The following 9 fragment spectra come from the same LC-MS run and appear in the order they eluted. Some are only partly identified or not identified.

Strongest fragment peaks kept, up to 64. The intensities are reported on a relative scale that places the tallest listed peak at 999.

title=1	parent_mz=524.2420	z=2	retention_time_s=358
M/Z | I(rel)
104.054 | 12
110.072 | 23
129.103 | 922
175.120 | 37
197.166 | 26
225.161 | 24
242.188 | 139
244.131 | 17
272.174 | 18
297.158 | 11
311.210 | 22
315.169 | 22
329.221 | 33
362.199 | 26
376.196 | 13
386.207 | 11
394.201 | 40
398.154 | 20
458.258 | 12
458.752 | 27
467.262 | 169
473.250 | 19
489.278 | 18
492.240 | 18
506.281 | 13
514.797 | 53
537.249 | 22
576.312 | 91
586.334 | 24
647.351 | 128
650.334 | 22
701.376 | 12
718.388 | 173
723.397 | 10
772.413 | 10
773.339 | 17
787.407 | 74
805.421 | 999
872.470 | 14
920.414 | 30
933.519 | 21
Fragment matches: 175.120 y(1)+, 537.249 y(4)+, 650.334 y(5)+, 394.201 y(6)++, 398.154 b(3)+, 473.250 y(4)-CH4SO+, 586.334 y(5)-CH4SO+, 723.397 y(6)-CH4SO+, 362.199 y(6)-CH4SO++, 492.240 parent-CH4SO++, 104.054 imm. M, 110.072 imm. H
Suggested sequence: MEHLTM[Oxidation]NR, probability 0.90
PTMs: oxidation on M6; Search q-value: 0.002; Organism: Acididesulfobacillus acetoxydans; Precursor neutral mass: 1046.469 Da
Further peaks fit a co-eluting peptide: LKSAASLNSR, charge 2, m/z 523.80; its peaks: 242.188 b(2)+, 329.221 b(3)+, 376.196 y(3)+, 489.278 y(4)+, 576.312 y(5)+, 647.351 y(6)+, 718.388 y(7)+, 805.421 y(8)+, 933.519 y(9)+

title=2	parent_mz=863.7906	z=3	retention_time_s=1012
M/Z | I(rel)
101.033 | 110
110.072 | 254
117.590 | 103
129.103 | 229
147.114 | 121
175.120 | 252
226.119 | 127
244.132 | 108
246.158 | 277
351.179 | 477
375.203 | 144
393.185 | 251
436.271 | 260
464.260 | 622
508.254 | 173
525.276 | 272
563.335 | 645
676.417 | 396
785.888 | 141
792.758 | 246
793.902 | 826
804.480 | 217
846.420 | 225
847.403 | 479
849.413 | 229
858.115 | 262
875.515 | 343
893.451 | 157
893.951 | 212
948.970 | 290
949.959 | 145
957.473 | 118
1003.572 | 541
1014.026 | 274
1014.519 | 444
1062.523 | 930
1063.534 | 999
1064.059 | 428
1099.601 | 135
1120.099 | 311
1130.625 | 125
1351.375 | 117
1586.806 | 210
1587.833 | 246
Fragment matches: 147.114 y(1)+, 393.185 y(3)+, 1062.523 y(9)+, 1586.806 y(15)+, 793.902 y(15)++, 893.451 y(17)++, 957.473 y(18)++, 1014.026 y(19)++, 1120.099 y(21)++, 792.758 y(22)+++, 351.179 b(4)+, 464.260 b(5)+, 563.335 b(6)+, 676.417 b(7)+, 804.480 b(8)+, 875.515 b(9)+, 1003.572 b(10)+, 129.103 y(1)-H2O+, 244.132 y(2)-H2O+, 849.413 y(16)-NH3++, 948.970 y(18)-NH3++, 436.271 a(5)+, 858.115 parent-NH3+++, 226.119 internal QP, 110.072 imm. H, 893.951 y(17)++ isotope, 1014.519 y(19)++ isotope, 1063.534 y(9)+ isotope
Suggested sequence: GGVHLVLQAQPGANGKPITKDDMDK, probability 0.90
PTMs: none; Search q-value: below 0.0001; Organism: Acididesulfobacillus acetoxydans; Precursor neutral mass: 2588.350 Da

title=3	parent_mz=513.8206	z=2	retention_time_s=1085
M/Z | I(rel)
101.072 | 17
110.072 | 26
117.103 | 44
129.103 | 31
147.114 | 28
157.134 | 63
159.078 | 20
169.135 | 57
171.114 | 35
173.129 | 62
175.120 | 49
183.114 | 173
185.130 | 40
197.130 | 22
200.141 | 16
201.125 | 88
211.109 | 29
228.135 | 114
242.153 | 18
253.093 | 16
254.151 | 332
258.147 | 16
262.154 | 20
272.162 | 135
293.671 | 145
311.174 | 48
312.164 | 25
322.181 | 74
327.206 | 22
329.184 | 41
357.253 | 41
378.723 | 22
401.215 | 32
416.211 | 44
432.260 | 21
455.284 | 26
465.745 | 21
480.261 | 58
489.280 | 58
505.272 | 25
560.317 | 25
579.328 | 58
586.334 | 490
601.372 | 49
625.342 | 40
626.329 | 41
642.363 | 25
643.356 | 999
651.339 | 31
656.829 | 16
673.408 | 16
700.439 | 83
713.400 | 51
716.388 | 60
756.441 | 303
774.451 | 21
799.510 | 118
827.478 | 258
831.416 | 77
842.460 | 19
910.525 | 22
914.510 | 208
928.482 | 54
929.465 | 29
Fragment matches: 147.114 y(1)+, 601.372 y(6)+, 700.439 y(7)+, 799.510 y(8)+, 228.135 b(2)+, 327.206 b(3)+, 129.103 y(1)-H2O+, 201.125 y(2)-NH3+, 211.109 b(2)-NH3+, 579.328 b(6)-H2O+, 200.141 a(2)+, 101.072 imm. Q
Suggested sequence: VQVVGNVLAK, probability 0.90
PTMs: none; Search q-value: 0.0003; Organism: Acididesulfobacillus acetoxydans; Precursor neutral mass: 1025.627 Da
Further peaks fit a co-eluting peptide: LSALGPGGLSR, charge 2, m/z 514.30; its peaks: 175.120 y(1)+, 262.154 y(2)+, 272.162 b(3)+, 432.260 y(4)+, 489.280 y(5)+, 586.334 y(6)+, 643.356 y(7)+, 756.441 y(8)+, 827.478 y(9)+, 914.510 y(10)+

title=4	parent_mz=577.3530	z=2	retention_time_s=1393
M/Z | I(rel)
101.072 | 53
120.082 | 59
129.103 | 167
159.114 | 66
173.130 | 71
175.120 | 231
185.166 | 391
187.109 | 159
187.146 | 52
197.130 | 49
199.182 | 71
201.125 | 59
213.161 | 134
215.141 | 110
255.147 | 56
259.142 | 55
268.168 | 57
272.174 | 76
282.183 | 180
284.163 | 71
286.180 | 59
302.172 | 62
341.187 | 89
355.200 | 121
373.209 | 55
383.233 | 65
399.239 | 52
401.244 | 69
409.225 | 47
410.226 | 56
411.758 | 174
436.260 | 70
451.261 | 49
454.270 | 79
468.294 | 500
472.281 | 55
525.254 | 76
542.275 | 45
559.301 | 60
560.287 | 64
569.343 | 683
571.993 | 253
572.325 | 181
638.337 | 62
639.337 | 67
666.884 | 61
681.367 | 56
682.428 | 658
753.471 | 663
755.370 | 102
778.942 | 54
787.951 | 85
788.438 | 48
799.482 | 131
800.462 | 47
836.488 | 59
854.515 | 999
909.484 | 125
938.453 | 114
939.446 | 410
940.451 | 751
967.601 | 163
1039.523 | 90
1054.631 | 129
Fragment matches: 175.120 y(1)+, 272.174 y(2)+, 468.294 y(4)+, 569.343 y(5)+, 682.428 y(6)+, 753.471 y(7)+, 854.515 y(8)+, 967.601 y(9)+, 1054.631 y(10)+, 187.109 b(2)+, 401.244 b(4)+, 472.281 b(5)+, 255.147 y(2)-NH3+, 282.183 b(3)-H2O+, 383.233 b(4)-H2O+, 454.270 b(5)-H2O+, 159.114 a(2)+, 173.130 internal SI-CO, 187.146 internal IT-CO, 197.130 internal PV, 201.125 internal SI, 215.141 internal IT, 268.168 internal ITA-H2O, 284.163 internal SIT-H2O, 286.180 internal ITA, 302.172 internal SIT, 373.209 internal SITA
Suggested sequence: VSITAITPVPR, probability 0.99
PTMs: none; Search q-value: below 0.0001; Organism: Acididesulfobacillus acetoxydans; Precursor neutral mass: 1152.691 Da

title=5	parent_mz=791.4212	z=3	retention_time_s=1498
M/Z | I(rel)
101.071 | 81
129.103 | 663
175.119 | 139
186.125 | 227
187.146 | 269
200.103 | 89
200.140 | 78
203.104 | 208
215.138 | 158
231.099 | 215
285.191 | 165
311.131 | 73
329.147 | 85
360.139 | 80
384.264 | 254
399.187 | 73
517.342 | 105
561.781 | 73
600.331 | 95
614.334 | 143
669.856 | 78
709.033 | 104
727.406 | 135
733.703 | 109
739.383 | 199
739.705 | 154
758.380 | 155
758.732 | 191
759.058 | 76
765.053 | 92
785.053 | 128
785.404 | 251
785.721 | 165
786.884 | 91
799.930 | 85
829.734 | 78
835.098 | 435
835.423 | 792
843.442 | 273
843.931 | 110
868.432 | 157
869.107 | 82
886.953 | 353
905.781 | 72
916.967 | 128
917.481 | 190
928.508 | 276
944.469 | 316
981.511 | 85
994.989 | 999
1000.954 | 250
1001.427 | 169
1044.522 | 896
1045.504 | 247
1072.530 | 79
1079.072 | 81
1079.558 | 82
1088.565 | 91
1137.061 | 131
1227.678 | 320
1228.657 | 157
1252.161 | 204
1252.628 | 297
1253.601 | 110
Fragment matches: 175.119 y(1)+, 727.406 y(5)+, 1072.530 y(8)+, 786.884 y(12)++, 843.442 y(13)++, 886.953 y(14)++, 944.469 y(15)++, 994.989 y(16)++, 1044.522 y(17)++, 1137.061 y(19)++, 758.380 y(19)+++, 285.191 b(3)+, 384.264 b(4)+, 600.331 b(6)+, 129.103 a(2)+, 785.404 parent-H2O+++, 785.721 parent-NH3+++, 360.139 internal EET, 101.071 imm. Q
Suggested sequence: VGKVTDSLSRQEETDYLYLR, probability 0.90
PTMs: none; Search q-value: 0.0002; Organism: Acididesulfobacillus acetoxydans; Precursor neutral mass: 2371.242 Da

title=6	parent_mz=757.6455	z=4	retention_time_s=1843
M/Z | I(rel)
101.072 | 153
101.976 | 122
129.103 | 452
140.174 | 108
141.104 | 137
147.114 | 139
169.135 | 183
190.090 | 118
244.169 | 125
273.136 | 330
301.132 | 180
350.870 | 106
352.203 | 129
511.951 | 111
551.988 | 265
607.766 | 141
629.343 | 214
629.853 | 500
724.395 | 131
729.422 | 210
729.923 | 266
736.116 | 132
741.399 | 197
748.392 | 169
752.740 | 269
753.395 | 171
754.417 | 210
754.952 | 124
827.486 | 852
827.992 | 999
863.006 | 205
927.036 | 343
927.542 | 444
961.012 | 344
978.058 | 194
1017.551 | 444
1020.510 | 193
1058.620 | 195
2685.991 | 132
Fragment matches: 147.114 y(1)+, 1058.620 y(9)+, 729.422 y(14)++, 827.486 y(16)++, 551.988 y(16)+++, 863.006 y(17)++, 927.036 y(19)++, 301.132 b(2)+, 129.103 y(1)-H2O+, 927.542 y(8)-H2O+, 273.136 a(2)+, 753.395 parent-NH3++++, 101.072 imm. Q, 729.923 y(14)++ isotope, 827.992 y(16)++ isotope
Suggested sequence: NWGSWVTDQTGAAPVGATAVIDDKLKAQK, probability 0.90
PTMs: none; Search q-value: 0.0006; Organism: Acididesulfobacillus acetoxydans; Precursor neutral mass: 3026.553 Da

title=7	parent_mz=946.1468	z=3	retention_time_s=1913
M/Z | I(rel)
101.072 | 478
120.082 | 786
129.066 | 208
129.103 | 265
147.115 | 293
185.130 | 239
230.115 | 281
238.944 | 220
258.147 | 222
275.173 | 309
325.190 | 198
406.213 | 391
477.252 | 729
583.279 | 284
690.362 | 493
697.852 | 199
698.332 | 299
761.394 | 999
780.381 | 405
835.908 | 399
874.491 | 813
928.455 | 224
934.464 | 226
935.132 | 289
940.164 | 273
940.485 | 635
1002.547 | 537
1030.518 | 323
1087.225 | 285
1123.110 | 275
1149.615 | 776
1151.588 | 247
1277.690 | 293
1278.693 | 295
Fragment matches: 147.115 y(1)+, 275.173 y(2)+, 406.213 y(3)+, 477.252 y(4)+, 690.362 y(6)+, 761.394 y(7)+, 874.491 y(8)+, 1002.547 y(9)+, 1149.615 y(10)+, 1277.690 y(11)+, 230.115 b(2)+, 780.381 b(13)++, 129.103 y(1)-H2O+, 258.147 y(2)-NH3+, 325.190 b(3)-H2O+, 583.279 b(5)-NH3+, 697.852 b(12)-H2O++, 698.332 b(12)-NH3++, 835.908 b(14)-NH3++, 101.072 a(1)+, 940.485 parent-NH3+++, 185.130 internal LA, 120.082 imm. F, 1278.693 y(11)+ isotope
Suggested sequence: QTLQEIRNGDEQFQFQLANVAMQK, probability 0.90
PTMs: none; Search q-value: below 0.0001; Organism: Acididesulfobacillus acetoxydans; Precursor neutral mass: 2835.419 Da

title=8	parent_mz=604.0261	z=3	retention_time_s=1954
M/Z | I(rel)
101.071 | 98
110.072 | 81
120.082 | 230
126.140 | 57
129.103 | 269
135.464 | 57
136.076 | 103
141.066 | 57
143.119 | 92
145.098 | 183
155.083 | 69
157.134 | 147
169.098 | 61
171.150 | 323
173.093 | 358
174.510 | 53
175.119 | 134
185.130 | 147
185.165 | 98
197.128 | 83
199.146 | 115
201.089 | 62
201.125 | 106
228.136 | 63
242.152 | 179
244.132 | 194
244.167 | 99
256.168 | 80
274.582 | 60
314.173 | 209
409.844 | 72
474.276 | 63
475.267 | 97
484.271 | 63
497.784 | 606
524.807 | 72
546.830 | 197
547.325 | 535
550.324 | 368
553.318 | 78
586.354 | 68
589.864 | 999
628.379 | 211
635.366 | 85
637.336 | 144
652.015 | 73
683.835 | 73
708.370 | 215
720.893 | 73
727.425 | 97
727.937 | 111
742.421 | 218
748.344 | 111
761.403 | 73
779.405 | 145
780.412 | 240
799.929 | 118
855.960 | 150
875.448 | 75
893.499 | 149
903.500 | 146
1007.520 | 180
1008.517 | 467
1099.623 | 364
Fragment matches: 628.379 y(5)+, 903.500 y(7)+, 1099.623 y(9)+, 550.324 y(9)++, 635.366 y(11)++, 727.425 y(13)++, 173.093 b(2)+, 244.132 b(3)+, 129.103 y(1)-H2O+, 155.083 b(2)-H2O+, 145.098 a(2)+, 256.168 internal AAL, 101.071 imm. Q, 120.082 imm. F
Suggested sequence: TAALALGLPVFQPERVK, probability 0.90
PTMs: none; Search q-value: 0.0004; Organism: Acididesulfobacillus acetoxydans; Precursor neutral mass: 1809.056 Da
Further peaks fit a co-eluting peptide: VVDLAAYVAER, charge 2, m/z 603.34; its peaks: 175.119 y(1)+, 314.173 b(3)+, 708.370 y(6)+, 779.405 y(7)+, 1007.520 y(9)+

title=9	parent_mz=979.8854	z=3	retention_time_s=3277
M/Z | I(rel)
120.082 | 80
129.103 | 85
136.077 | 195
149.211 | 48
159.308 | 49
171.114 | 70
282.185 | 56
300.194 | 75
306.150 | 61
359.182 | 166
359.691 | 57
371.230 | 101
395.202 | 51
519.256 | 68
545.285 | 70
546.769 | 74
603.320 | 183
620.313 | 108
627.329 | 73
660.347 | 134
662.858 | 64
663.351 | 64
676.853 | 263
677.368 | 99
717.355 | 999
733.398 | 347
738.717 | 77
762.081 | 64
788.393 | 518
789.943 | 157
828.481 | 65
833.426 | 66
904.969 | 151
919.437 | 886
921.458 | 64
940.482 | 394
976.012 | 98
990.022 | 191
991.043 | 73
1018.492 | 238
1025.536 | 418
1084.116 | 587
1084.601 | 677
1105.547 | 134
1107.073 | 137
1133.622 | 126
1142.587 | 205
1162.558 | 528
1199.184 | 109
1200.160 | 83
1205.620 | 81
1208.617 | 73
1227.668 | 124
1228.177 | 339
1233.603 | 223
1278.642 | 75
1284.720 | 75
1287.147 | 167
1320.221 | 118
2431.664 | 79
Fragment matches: 828.481 y(7)+, 1084.116 y(20)++, 1133.622 y(21)++, 1227.668 y(23)++, 300.194 b(3)+, 371.230 b(4)+, 282.185 b(3)-H2O+, 120.082 imm. F, 1228.177 y(23)++ isotope
Suggested sequence: SVIALGMVPGGGLFVPFRVPDLPWSGLR, probability 0.60
Precursor neutral mass: 2936.634 Da
Further peaks fit a co-eluting peptide: VAKEQGHEVNIFLLDDAVAYAMTGLAGSVMAPTGDTAR, charge 4, m/z 980.50; its peaks: 171.114 b(2)+, 519.256 y(5)+, 717.355 y(7)+, 788.393 y(8)+, 919.437 y(9)+, 1162.558 y(12)+, 1233.603 y(13)+

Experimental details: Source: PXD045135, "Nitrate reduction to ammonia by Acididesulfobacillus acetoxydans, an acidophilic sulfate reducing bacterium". The material is from Acididesulfobacillus acetoxydans. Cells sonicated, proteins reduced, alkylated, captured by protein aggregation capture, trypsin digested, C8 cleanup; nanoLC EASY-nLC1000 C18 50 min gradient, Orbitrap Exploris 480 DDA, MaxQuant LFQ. Protease: trypsin. Fragmentation: HCD; instrument: Orbitrap Exploris 480.